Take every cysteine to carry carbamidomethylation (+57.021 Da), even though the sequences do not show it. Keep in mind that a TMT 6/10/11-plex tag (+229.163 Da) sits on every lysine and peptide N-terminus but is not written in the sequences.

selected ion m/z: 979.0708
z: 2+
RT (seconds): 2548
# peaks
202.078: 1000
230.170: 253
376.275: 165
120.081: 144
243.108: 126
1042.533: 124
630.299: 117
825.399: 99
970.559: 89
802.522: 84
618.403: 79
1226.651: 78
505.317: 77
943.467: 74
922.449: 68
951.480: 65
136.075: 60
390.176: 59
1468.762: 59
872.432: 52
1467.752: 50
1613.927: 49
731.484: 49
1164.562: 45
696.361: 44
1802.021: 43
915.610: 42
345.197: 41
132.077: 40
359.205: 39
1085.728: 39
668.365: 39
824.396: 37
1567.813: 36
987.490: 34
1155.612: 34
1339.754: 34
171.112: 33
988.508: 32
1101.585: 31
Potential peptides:
1. NGNDLEAVIAILEK	0.99
Chemical formula: C81[13C]8H151N19[15N]2O27
Calculated mass: 1956.1297 Da
Backbone bonds with an ion: 10 of 13
Observed mass: 1956.127 Da
Explained peaks: 376.275 = y1 | 505.317 = y2 | 618.403 = y3 | 731.484 = y4 | 802.522 = y5 | 915.610 = y6 | 1613.927 = y13 | 630.299 = b4 | 872.432 = b6 | 943.467 = b7 | 1042.533 = b8 | 1155.612 = b9 | 1226.651 = b10 | 1339.754 = b11 | 970.559 = p-NH3++ | 230.170 = tag ion

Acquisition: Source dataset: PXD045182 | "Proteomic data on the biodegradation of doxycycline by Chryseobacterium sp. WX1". Taxonomy: Chryseobacterium sp. P567. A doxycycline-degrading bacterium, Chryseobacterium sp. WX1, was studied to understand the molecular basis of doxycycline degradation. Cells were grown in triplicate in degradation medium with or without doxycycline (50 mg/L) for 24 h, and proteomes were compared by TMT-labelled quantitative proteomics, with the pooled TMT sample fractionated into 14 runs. Sample conditions: strain: WX1; material: cells; time: 24 h; medium: doxycycline degradation medium. The protease used was trypsin. Data were collected with HCD fragmentation on Orbitrap Exploris 480.